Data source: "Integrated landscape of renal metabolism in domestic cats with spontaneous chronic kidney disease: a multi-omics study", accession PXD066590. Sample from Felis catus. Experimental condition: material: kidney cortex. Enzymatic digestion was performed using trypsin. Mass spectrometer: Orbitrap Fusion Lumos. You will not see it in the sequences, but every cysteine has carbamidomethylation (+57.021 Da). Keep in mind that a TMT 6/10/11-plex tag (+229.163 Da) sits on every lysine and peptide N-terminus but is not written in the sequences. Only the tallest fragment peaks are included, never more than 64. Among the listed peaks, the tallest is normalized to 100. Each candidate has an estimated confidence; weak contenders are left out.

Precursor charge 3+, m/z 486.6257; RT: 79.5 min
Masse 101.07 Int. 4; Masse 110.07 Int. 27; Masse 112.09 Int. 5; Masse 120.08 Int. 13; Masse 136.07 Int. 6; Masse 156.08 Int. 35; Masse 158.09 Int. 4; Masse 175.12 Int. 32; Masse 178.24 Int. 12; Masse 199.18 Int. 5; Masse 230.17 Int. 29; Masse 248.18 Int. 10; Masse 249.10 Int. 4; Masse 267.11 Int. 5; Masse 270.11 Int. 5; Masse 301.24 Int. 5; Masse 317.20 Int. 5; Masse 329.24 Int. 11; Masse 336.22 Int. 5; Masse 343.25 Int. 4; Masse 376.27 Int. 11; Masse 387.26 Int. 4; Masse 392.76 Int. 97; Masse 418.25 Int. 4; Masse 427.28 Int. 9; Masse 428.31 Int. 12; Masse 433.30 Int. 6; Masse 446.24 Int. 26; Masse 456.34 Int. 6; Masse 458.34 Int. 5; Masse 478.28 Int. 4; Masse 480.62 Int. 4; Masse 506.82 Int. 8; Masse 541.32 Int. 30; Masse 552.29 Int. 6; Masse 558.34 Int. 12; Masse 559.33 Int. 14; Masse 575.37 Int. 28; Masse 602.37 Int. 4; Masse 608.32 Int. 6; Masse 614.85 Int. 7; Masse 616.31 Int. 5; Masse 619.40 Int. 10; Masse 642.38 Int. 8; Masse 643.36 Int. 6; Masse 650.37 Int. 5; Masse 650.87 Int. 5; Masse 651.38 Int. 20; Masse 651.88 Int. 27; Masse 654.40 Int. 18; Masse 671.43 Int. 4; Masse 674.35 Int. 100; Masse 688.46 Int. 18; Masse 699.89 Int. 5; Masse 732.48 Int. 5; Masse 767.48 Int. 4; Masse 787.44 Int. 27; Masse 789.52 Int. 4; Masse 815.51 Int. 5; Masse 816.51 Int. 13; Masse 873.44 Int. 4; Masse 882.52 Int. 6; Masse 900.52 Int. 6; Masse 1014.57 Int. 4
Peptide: SEIDLLNIRR
Match probability: 0.99
Molecular formula: C60[13C]4H113N18[15N]O19
Mass error: -0.8 ppm
Matched intensity: 55%
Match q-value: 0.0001
Protein: Annexin (ANXA6, A0ABI7Y8N5)
Protein positions: 691-700
Organism: Felis catus
Observed mass: 1456.855 Da
Residues whose order the peaks leave open: I8-R9
Ion assignments:
Masse 101.07 Int. 4 n/a; Masse 110.07 Int. 27 n/a; Masse 112.09 Int. 5 immonium R-NH3; Masse 120.08 Int. 13 n/a; Masse 136.07 Int. 6 n/a; Masse 156.08 Int. 35 n/a; Masse 158.09 Int. 4 y1-NH3; Masse 175.12 Int. 32 y1; Masse 178.24 Int. 12 n/a; Masse 199.18 Int. 5 n/a; Masse 230.17 Int. 29 whole tag; Masse 248.18 Int. 10 n/a; Masse 249.10 Int. 4 n/a; Masse 267.11 Int. 5 n/a; Masse 270.11 Int. 5 n/a; Masse 301.24 Int. 5 n/a; Masse 317.20 Int. 5 b1; Masse 329.24 Int. 11 n/a; Masse 336.22 Int. 5 y5++; Masse 343.25 Int. 4 n/a; Masse 376.27 Int. 11 n/a; Masse 387.26 Int. 4 n/a; Masse 392.76 Int. 97 y6++; Masse 418.25 Int. 4 a2; Masse 427.28 Int. 9 y3-NH3; Masse 428.31 Int. 12 n/a; Masse 433.30 Int. 6 n/a; Masse 446.24 Int. 26 b2; Masse 456.34 Int. 6 n/a; Masse 458.34 Int. 5 n/a; Masse 478.28 Int. 4 n/a; Masse 480.62 Int. 4 prec-H2O+++; Masse 506.82 Int. 8 y8++; Masse 541.32 Int. 30 b3-H2O; Masse 552.29 Int. 6 n/a; Masse 558.34 Int. 12 y4; Masse 559.33 Int. 14 b3; Masse 575.37 Int. 28 n/a; Masse 602.37 Int. 4 n/a; Masse 608.32 Int. 6 n/a; Masse 614.85 Int. 7 n/a; Masse 616.31 Int. 5 n/a; Masse 619.40 Int. 10 n/a; Masse 642.38 Int. 8 b9++; Masse 643.36 Int. 6 n/a; Masse 650.37 Int. 5 n/a; Masse 650.87 Int. 5 n/a; Masse 651.38 Int. 20 n/a; Masse 651.88 Int. 27 n/a; Masse 654.40 Int. 18 y5-NH3; Masse 671.43 Int. 4 y5; Masse 674.35 Int. 100 b4; Masse 688.46 Int. 18 n/a; Masse 699.89 Int. 5 n/a; Masse 732.48 Int. 5 n/a; Masse 767.48 Int. 4 y6-NH3; Masse 787.44 Int. 27 b5; Masse 789.52 Int. 4 n/a; Masse 815.51 Int. 5 n/a; Masse 816.51 Int. 13 n/a; Masse 873.44 Int. 4 n/a; Masse 882.52 Int. 6 b6-H2O; Masse 900.52 Int. 6 b6; Masse 1014.57 Int. 4 b7